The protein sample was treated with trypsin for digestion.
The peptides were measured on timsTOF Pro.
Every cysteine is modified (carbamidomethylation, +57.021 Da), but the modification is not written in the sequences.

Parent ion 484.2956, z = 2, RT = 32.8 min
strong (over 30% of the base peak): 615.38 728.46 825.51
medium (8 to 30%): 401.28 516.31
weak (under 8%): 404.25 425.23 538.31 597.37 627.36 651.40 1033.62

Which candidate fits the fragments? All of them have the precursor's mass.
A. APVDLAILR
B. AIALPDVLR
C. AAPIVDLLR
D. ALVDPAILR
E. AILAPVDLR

Result: C, AAPIVDLLR. A count of matched b and y ions gives 1 for A, 0 for B, 5 for C, 1 for D and 0 for E.

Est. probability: 0.99
Marked peaks: y3 401.28 | y7-18^2 404.25 | y4 516.31 | y5-18 597.37 | y5 615.38 | internal PIVDLL 651.40 | y6 728.46 | y7 825.51